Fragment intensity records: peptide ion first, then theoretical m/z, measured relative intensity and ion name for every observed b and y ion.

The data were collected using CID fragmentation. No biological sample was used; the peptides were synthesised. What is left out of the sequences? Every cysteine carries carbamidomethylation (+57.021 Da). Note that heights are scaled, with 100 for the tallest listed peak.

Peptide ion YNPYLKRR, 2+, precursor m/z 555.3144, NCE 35
175.119	17	y1
278.114	15	b2
286.703	2	y4^2
331.220	3	y2
368.235	1	y5^2
375.166	3	b3
390.208	2	b6^2
416.761	100	y6^2
459.315	7	y3
468.259	2	b7^2
473.783	13	y7^2
538.230	14	b4
572.399	5	y4
651.314	2	b5
735.462	4	y5
832.515	11	y6
935.510	27	b7

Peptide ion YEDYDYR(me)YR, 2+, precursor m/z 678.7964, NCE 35
293.113	7	b2
336.185	77	y4^2
338.182	7	y2
393.698	3	y5^2
408.140	10	b3
475.230	100	y6^2
508.299	2	y3
510.209	1	b7^2
532.743	48	y7^2
571.203	1	b4
597.265	4	y8^2
671.362	33	y4
686.230	2	b5
786.389	2	y5
849.294	1	b6
1019.411	4	b7
1064.480	1	y7
1182.474	7	b8

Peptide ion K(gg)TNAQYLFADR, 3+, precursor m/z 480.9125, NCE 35
254.629	9	y4^2
290.146	4	y2
311.171	18	y5^2
329.169	10	b5^2
344.193	1	b2
361.183	29	y3
392.703	15	y6^2
410.701	30	b6^2
456.732	3	y7^2
467.243	97	b7^2
508.251	100	y4
529.273	3	b4
540.777	17	b8^2
576.296	4	b9^2
621.336	19	y5
633.809	1	b10^2
657.331	11	b5
784.399	11	y6
820.395	15	b6
933.479	4	b7

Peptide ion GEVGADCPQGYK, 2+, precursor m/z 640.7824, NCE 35
187.071	2	b2
286.140	8	b3
310.176	2	y2
343.161	6	b4
367.198	10	y3
414.198	8	b5
469.705	1	y8^2
498.216	7	y9^2
529.225	10	b6
547.750	100	y10^2
592.309	18	y5
612.272	2	y11^2
689.256	9	b7
752.340	24	y6
867.367	36	y7
914.367	9	b9
938.404	12	y8
971.389	3	b10
995.425	50	y9
1094.494	5	y10
1134.452	10	b11

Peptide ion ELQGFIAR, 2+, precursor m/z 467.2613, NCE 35
175.119	8	y1
243.134	6	b2
246.156	51	y2
346.198	29	y6^2
359.240	100	y3
371.193	6	b3
428.214	1	b4
506.309	13	y4
563.330	68	y5
575.282	3	b5
688.366	3	b6
691.389	19	y6

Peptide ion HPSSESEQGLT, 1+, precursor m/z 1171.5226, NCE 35
418.230	3	y4
538.226	2	b5
547.272	2	y5
634.304	4	y6
754.300	8	b7
763.347	2	y7
850.379	14	y8
882.359	17	b8
937.411	44	y9
939.380	9	b9
1034.464	95	y10
1052.464	100	b10

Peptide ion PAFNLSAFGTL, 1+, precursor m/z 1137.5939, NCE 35
316.166	4	b3
430.208	34	b4
437.239	3	y4
508.277	1	y5
543.293	84	b5
595.309	38	y6
630.325	23	b6
701.362	66	b7
708.393	10	y7
822.436	8	y8
848.430	77	b8
905.452	38	b9
969.504	11	y9
1006.499	100	b10
1040.541	3	y10

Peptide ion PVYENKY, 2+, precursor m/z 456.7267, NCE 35
182.081	12	y1
197.128	29	b2
310.176	3	y2
358.666	4	y5^2
360.192	8	b3
366.190	7	b6^2
424.219	13	y3
489.234	11	b4
553.262	9	y4
603.277	4	b5
716.325	100	y5
731.372	18	b6
815.393	9	y6

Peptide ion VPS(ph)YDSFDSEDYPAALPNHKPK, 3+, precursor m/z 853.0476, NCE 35
244.166	4	y2
312.185	1	y5^2
360.711	8	y6^2
364.127	5	b3
372.261	7	y3
417.253	6	y7^2
452.772	6	y8^2
488.290	3	y9^2
509.319	5	y4
527.190	6	b4
536.817	63	y10^2
618.348	76	y11^2
623.362	5	y5
642.217	26	b5
675.862	11	y12^2
720.415	100	y6
729.249	9	b6
740.383	9	y13^2
783.899	65	y14^2
833.499	33	y7
841.413	43	y15^2
876.318	3	b7
904.536	19	y8
914.947	28	y16^2
958.463	28	y17^2
975.573	19	y9
991.344	24	b8
1015.976	36	y18^2
1072.626	45	y10
1078.376	4	b9
1093.441	4	b19^2
1097.508	26	y19^2
1157.489	4	b20^2
1181.007	13	y20^2
1206.015	2	b21^2
1207.419	7	b10
1229.534	5	y21^2
1235.690	8	y11
1322.446	35	b11
1350.716	2	y12
1485.509	17	b12
1653.599	1	b14
1724.636	3	b15
1837.720	2	b16

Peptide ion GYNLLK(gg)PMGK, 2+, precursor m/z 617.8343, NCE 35
204.134	4	y2
221.092	2	b2
335.135	18	b3
394.228	1	y6^2
402.224	1	b6^2
432.228	100	y4
448.219	19	b4
450.751	2	b7^2
507.792	21	y8^2
516.271	14	b8^2
544.781	4	b9^2
561.303	48	b5
589.324	11	y9^2
674.365	64	y5
787.449	57	y6
803.441	60	b6
900.494	15	b7
1014.576	5	y8
1031.534	8	b8
1088.556	3	b9

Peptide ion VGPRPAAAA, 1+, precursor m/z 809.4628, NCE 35
254.150	9	b3
400.219	39	y5
410.251	100	b4
507.304	2	b5
556.320	3	y6
578.341	11	b6
649.378	16	b7
653.373	21	y7
710.394	8	y8
720.415	56	b8

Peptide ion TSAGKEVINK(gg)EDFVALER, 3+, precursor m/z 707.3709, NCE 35
244.645	5	y4^2
260.124	1	b3
294.179	1	y5^2
304.162	15	y2
317.146	5	b4
337.179	2	b7^2
367.713	4	y6^2
393.721	2	b8^2
417.246	27	y3
425.227	4	y7^2
445.241	11	b5
450.743	6	b9^2
488.283	94	y4
489.748	10	y8^2
571.812	27	b10^2
574.283	15	b6
587.351	64	y5
610.817	61	y9^2
636.333	38	b11^2
667.839	83	y10^2
673.352	49	b7
693.847	47	b12^2
724.381	24	y11^2
734.420	58	y6
767.381	28	b13^2
773.915	12	y12^2
786.436	84	b8
816.915	34	b14^2
838.436	25	y13^2
849.446	100	y7
852.434	20	b15^2
900.479	32	b9
902.484	4	y14^2
908.976	9	b16^2
930.994	37	y15^2
966.513	59	y16^2
973.497	21	b17^2
978.489	59	y8
1010.029	4	y17^2
1142.616	2	b10
1220.627	3	y9

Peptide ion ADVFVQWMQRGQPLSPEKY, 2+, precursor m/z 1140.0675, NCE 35
433.208	2	b4
532.277	2	b5
536.271	27	y4
623.304	16	y5
660.335	3	b6
736.388	1	y6
810.404	1	y13^2
828.919	1	b14^2
833.440	64	y7
846.414	4	b7
874.433	4	y14^2
920.962	1	b16^2
923.967	8	y15^2
961.499	2	y8
977.455	5	b8
997.501	7	y16^2
1018.520	8	y9
1047.036	97	y17^2
1049.531	6	b18^2
1104.549	2	y18^2
1105.514	3	b9
1174.621	7	y10
1261.615	16	b10
1302.680	7	y11
1318.636	6	b11
1433.721	10	y12
1446.695	100	b12
1543.747	1	b13
1619.800	10	y13
1656.832	27	b14
1743.864	43	b15
1747.858	6	y14
1846.927	1	y15
1969.959	5	b17

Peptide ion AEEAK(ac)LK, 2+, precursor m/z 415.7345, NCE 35
147.113	5	y1
201.087	50	b2
251.173	1	y4^2
260.197	7	y2
286.140	2	b5^2
315.695	4	y5^2
330.130	10	b3
342.682	1	b6^2
380.216	4	y6^2
401.167	6	b4
430.302	11	y3
501.340	24	y4
571.272	6	b5
630.382	100	y5
684.356	12	b6